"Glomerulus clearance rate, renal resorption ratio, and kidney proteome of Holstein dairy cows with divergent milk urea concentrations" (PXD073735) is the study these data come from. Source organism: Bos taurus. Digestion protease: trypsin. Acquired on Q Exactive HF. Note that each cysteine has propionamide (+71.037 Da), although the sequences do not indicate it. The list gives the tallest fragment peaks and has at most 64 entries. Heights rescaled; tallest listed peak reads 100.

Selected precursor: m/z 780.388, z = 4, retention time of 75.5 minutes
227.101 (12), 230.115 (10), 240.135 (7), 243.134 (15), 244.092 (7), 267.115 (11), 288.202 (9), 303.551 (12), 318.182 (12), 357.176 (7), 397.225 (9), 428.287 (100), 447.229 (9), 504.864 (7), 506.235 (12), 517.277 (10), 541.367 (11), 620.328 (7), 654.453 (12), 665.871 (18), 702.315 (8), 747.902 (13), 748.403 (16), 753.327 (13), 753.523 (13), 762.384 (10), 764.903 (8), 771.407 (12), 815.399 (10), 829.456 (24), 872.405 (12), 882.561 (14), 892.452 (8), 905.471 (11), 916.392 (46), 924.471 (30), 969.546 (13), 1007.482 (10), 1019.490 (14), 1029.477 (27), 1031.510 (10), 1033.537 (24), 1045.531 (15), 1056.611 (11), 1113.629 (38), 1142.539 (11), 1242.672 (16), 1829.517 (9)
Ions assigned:
506.235	y(4)
753.327	b(6)
829.456	y(7)
916.392	b(7)
924.471	y(15)^2
1029.477	b(8)
1045.531	y(17)^2
Best match: WHATEQYIIEPEKIQEM(ox)FPLLNMNK
Match confidence: 90%
PTMs: oxidation on M17
Molecular formula: C142H216N34O41S2
Explained intensity: 23%
Cleavages seen: 6 of 24
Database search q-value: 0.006
Order not fixed by the main ion series: W1-Q6, I9-E10, P11-F18, P19-L21, N22-K25
Probably co-isolated: FGLEGCEVLIPALK (2+), giving b(3) 318.182, y(4) 428.287, y(5) 541.367, y(6) 654.453, y(7) 753.523, y(8) 882.561, y(9) 1056.611, y(10) 1113.629, y(11) 1242.672